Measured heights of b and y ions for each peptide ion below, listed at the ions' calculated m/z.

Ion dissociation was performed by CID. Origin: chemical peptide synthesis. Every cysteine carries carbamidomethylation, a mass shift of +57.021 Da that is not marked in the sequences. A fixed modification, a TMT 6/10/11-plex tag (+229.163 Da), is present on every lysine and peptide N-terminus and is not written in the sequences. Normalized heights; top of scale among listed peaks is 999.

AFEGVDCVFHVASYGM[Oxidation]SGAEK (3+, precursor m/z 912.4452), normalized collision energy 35
[
1561.77 [15] (b(12))
1490.73 [15] (b(11))
1481.73 [44] (y(12))
1391.66 [29] (b(10))
1344.67 [118] (y(11))
1254.60 [397] (b(9))
1245.60 [411] (y(10))
1218.06 [29] (y(20)++)
1180.53 [147] (b(20)++)
1174.56 [250] (y(9))
1144.53 [15] (y(19)++)
1116.01 [88] (b(19)++)
1107.53 [206] (b(8))
1087.53 [118] (y(8))
1080.49 [118] (b(18)++)
1080.01 [59] (y(18)++)
1051.98 [132] (b(17)++)
1051.50 [29] (y(17)++)
1008.47 [191] (b(7))
1001.96 [44] (y(16)++)
944.45 [88] (y(15)++)
934.95 [191] (b(15)++)
924.47 [176] (y(7))
867.44 [132] (y(6))
864.43 [88] (y(14)++)
848.44 [529] (b(6))
824.90 [264] (b(13)++)
814.90 [88] (y(13)++)
781.39 [661] (b(12)++)
745.87 [691] (b(11)++)
741.37 [132] (y(12)++)
733.41 [88] (b(5))
720.41 [191] (y(5))
696.33 [999] (b(10)++)
672.84 [44] (y(11)++)
634.34 [103] (b(4))
633.38 [162] (y(4))
623.30 [59] (y(10)++)
587.78 [29] (y(9)++)
577.32 [103] (b(3))
576.36 [59] (y(3))
544.27 [29] (y(8)++)
505.32 [88] (y(2))
448.28 [15] (b(2))
376.28 [162] (y(1))
301.21 [15] (b(1))
]

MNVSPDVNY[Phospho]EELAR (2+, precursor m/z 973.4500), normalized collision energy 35
[
1771.78 [100] (b(13))
1700.74 [50] (b(12))
1587.66 [100] (b(11))
1585.69 [150] (y(13))
1471.65 [130] (y(12))
1458.62 [80] (b(10))
1372.58 [440] (y(11))
1329.57 [50] (b(9))
1285.55 [869] (y(10))
1188.49 [240] (y(9))
1086.55 [80] (b(8))
1073.47 [959] (y(8))
873.43 [999] (b(6))
860.35 [70] (y(6))
758.41 [70] (b(5))
686.79 [10] (y(11)++)
661.35 [729] (b(4))
643.28 [150] (y(10)++)
617.33 [80] (y(5))
574.32 [490] (b(3))
488.28 [120] (y(4))
475.25 [410] (b(2))
361.21 [180] (b(1))
359.24 [80] (y(3))
]

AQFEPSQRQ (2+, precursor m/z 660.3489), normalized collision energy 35
[
1019.49 [110] (y(8))
1017.52 [100] (b(7))
891.43 [110] (y(7))
889.46 [70] (b(6))
802.43 [30] (b(5))
744.36 [70] (y(6))
705.38 [999] (b(4))
615.32 [909] (y(5))
587.31 [549] (b(8)++)
576.33 [120] (b(3))
518.27 [20] (y(4))
431.24 [20] (y(3))
429.27 [140] (b(2))
303.18 [20] (y(2))
301.21 [110] (b(1))
]

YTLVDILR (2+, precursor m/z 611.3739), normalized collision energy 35
[
1047.63 [110] (b(7))
934.54 [140] (b(6))
829.51 [130] (y(7))
821.46 [999] (b(5))
728.47 [50] (y(6))
706.43 [60] (b(4))
516.31 [20] (y(4))
494.28 [70] (b(2))
401.29 [759] (y(3))
393.23 [80] (b(1))
288.20 [10] (y(2))
175.12 [30] (y(1))
]

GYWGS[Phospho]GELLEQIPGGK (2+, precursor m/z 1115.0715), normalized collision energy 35
[
1853.87 [60] (b(15))
1779.89 [20] (y(14))
1739.82 [20] (b(13))
1642.77 [290] (b(12))
1593.81 [100] (y(13))
1536.79 [60] (y(12))
1529.69 [90] (b(11))
1401.63 [120] (b(10))
1369.79 [220] (y(11))
1312.77 [100] (y(10))
1272.59 [140] (b(9))
1183.72 [160] (y(9))
1159.50 [140] (b(8))
1070.64 [769] (y(8))
1046.42 [420] (b(7))
971.98 [170] (y(15)++)
957.56 [230] (y(7))
917.38 [90] (b(6))
890.45 [100] (y(14)++)
860.35 [70] (b(5))
828.51 [180] (y(6))
797.41 [60] (y(13)++)
768.90 [50] (y(12)++)
700.46 [180] (y(5))
693.36 [70] (b(4))
685.40 [40] (y(11)++)
656.89 [60] (y(10)++)
636.33 [90] (b(3))
592.37 [50] (y(9)++)
587.37 [999] (y(4))
535.82 [20] (y(8)++)
490.32 [110] (y(3))
450.26 [60] (b(2))
433.30 [80] (y(2))
376.28 [370] (y(1))
]

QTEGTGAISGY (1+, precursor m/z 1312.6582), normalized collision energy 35
[
1131.58 [240] (b(10))
1074.56 [480] (b(9))
987.53 [999] (b(8))
955.44 [30] (y(10))
874.45 [959] (b(7))
803.41 [330] (b(6))
746.39 [210] (b(5))
645.34 [110] (b(4))
588.32 [270] (b(3))
459.28 [70] (b(2))
]

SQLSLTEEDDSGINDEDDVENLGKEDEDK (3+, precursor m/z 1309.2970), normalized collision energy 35
[
1963.99 [60] (y(13))
1962.90 [50] (b(16))
1848.96 [100] (y(12))
1833.86 [260] (b(15))
1805.34 [40] (y(28)++)
1775.81 [160] (b(28)++)
1741.32 [70] (y(27)++)
1733.93 [30] (y(11))
1718.83 [240] (b(14))
1718.29 [100] (b(27)++)
1684.77 [140] (y(26)++)
1641.26 [20] (y(25)++)
1634.86 [40] (y(10))
1604.79 [140] (b(13))
1596.26 [90] (b(25)++)
1584.72 [140] (y(24)++)
1534.19 [20] (y(23)++)
1531.74 [50] (b(24)++)
1505.82 [80] (y(9))
1491.70 [60] (b(12))
1434.68 [50] (b(11))
1405.15 [90] (y(21)++)
1391.78 [50] (y(8))
1347.65 [999] (b(10))
1290.12 [509] (y(19)++)
1278.69 [370] (y(7))
1246.61 [190] (y(18)++)
1232.62 [380] (b(9))
1221.67 [50] (y(6))
1218.09 [110] (y(17)++)
1161.55 [90] (y(16)++)
1117.59 [140] (b(8))
1104.53 [70] (y(15)++)
1047.02 [599] (y(14)++)
988.55 [110] (b(7))
982.50 [130] (y(13)++)
924.98 [609] (y(12)++)
867.47 [549] (y(11)++)
864.41 [50] (y(5))
859.51 [90] (b(6))
817.94 [30] (y(10)++)
758.46 [110] (b(5))
753.41 [270] (y(9)++)
735.37 [50] (y(4))
696.39 [100] (y(8)++)
645.38 [90] (b(4))
639.85 [70] (y(7)++)
620.35 [250] (y(3))
611.34 [10] (y(6)++)
558.34 [80] (b(3))
491.30 [50] (y(2))
445.26 [50] (b(2))
376.28 [80] (y(1))
]

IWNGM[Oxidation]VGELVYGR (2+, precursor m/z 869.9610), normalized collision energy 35
[
1564.80 [100] (b(12))
1507.78 [75] (b(11))
1396.67 [999] (y(12))
1344.72 [350] (b(10))
1245.65 [225] (b(9))
1210.59 [375] (y(11))
1132.57 [475] (b(8))
1096.55 [250] (y(10))
1039.52 [50] (y(9))
1003.52 [100] (b(7))
946.50 [275] (b(6))
892.49 [225] (y(8))
847.43 [375] (b(5))
793.42 [450] (y(7))
736.40 [75] (y(6))
700.40 [200] (b(4))
698.84 [25] (y(12)++)
643.38 [450] (b(3))
607.36 [824] (y(5))
548.78 [25] (y(10)++)
529.33 [375] (b(2))
494.27 [150] (y(4))
395.20 [225] (y(3))
343.25 [824] (b(1))
]

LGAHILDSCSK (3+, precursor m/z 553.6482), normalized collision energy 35
[
1051.57 [10] (y(7))
949.57 [20] (b(7))
938.48 [210] (y(6))
834.54 [30] (b(6))
825.40 [480] (y(5))
721.46 [120] (b(5))
710.37 [380] (y(4))
642.33 [170] (b(10)++)
623.34 [280] (y(3))
608.37 [490] (b(4))
598.82 [210] (b(9)++)
594.82 [20] (y(8)++)
526.29 [130] (y(7)++)
518.80 [320] (b(8)++)
475.29 [999] (b(7)++)
471.31 [230] (b(3))
469.74 [50] (y(6)++)
463.31 [490] (y(2))
417.77 [310] (b(6)++)
413.20 [10] (y(5)++)
400.28 [20] (b(2))
376.28 [370] (y(1))
361.23 [739] (b(5)++)
355.69 [30] (y(4)++)
343.25 [10] (b(1))
312.17 [30] (y(3)++)
304.69 [719] (b(4)++)
]